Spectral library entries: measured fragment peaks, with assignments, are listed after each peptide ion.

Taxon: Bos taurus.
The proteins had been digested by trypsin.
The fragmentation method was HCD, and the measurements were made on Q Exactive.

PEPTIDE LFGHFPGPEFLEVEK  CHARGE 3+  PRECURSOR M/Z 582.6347
m=147.113 i=203 y1
m=166.050 i=107
m=175.119 i=398
m=182.630 i=81
m=183.076 i=253
m=185.165 i=1000
m=187.143 i=134
m=195.088 i=192
m=199.178 i=109
m=200.103 i=392
m=201.123 i=157
m=211.111 i=86
m=213.159 i=246
m=217.217 i=100
m=221.128 i=268
m=229.120 i=98
m=233.165 i=248 a2
m=235.109 i=173
m=243.135 i=132
m=244.091 i=183
m=249.123 i=224
m=258.145 i=119 y2-H2O
m=261.159 i=139 b2
m=303.985 i=538
m=304.161 i=207
m=342.155 i=383
m=348.195 i=109
m=357.669 i=107
m=365.216 i=93
m=375.219 i=116 y3
m=403.229 i=251
m=459.222 i=112
m=489.225 i=141
m=494.263 i=149
m=495.761 i=194 y8^2
m=504.264 i=112 y4
m=520.323 i=121
m=550.298 i=504
m=574.300 i=106
m=575.316 i=99
m=591.359 i=198
m=595.306 i=177
m=602.315 i=179 b5
m=617.355 i=148 y5
m=679.341 i=566
m=680.335 i=127
m=687.340 i=115
m=690.002 i=212
m=704.449 i=151
m=708.389 i=298
m=709.381 i=101
m=720.317 i=147
m=750.383 i=521
m=756.392 i=414 b7
m=764.422 i=216 y6
m=765.414 i=132
m=819.477 i=164
m=833.403 i=144
m=837.429 i=125
m=893.459 i=178 y7
m=913.437 i=301
m=934.465 i=121
m=951.475 i=949
m=966.541 i=883
m=1050.544 i=117
m=1144.592 i=317 y10
Certainty: confident

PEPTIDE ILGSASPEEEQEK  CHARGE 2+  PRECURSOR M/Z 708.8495
m=147.075 i=56
m=147.112 i=258 y1
m=171.112 i=75
m=181.096 i=132
m=198.088 i=54
m=199.107 i=93
m=199.180 i=964 a2
m=201.123 i=218
m=209.092 i=252
m=227.103 i=77
m=227.175 i=422 b2
m=229.118 i=64
m=240.134 i=94
m=253.092 i=72
m=254.099 i=49
m=257.125 i=49
m=258.107 i=78
m=258.143 i=74 y2-H2O
m=260.196 i=131
m=275.135 i=54
m=277.085 i=52
m=284.196 i=107 b3
m=285.120 i=45
m=285.155 i=111
m=294.181 i=274
m=304.003 i=126
m=311.171 i=90
m=322.175 i=54
m=329.180 i=88 internal LGSA
m=353.216 i=54 b4-H2O
m=374.237 i=151
m=379.195 i=65
m=380.196 i=66
m=382.136 i=56
m=404.210 i=51 y3
m=414.273 i=95
m=416.219 i=51
m=444.701 i=79 y7^2
m=448.219 i=82
m=479.226 i=51
m=493.241 i=140
m=494.218 i=73
m=497.176 i=178
m=503.281 i=121
m=531.233 i=77
m=533.253 i=96 y4
m=539.743 i=66
m=582.269 i=129
m=587.762 i=55
m=595.291 i=50
m=596.281 i=96
m=609.266 i=106
m=610.261 i=365
m=612.817 i=50
m=621.293 i=102
m=643.799 i=46 y12-NH3^2
m=644.811 i=104
m=650.320 i=182
m=652.305 i=52 y12^2
m=662.297 i=61 y5
m=668.811 i=62
m=681.334 i=98
m=689.692 i=57
m=691.310 i=130
m=698.346 i=44
m=699.827 i=59 parent-H2O^2
m=700.315 i=73
m=700.830 i=64
m=701.331 i=64
m=715.351 i=54
m=733.313 i=57
m=750.342 i=52
m=754.373 i=80
m=761.345 i=58
m=779.359 i=298
m=789.354 i=57
m=826.390 i=63
m=843.422 i=82
m=888.393 i=758 y7
m=907.414 i=203
m=915.358 i=63
m=957.438 i=109
m=973.462 i=51
m=975.428 i=413 y8
m=997.455 i=56
m=1014.487 i=177
m=1021.460 i=153
m=1044.445 i=77
m=1046.468 i=265 y9
m=1061.454 i=155
m=1072.706 i=46
m=1078.482 i=524
m=1127.520 i=53
m=1133.493 i=113 y10
m=1134.469 i=87
m=1172.503 i=100 y11-H2O
m=1174.526 i=71
m=1189.582 i=71
m=1190.519 i=1000 y11
m=1303.595 i=100 y12
Certainty: confident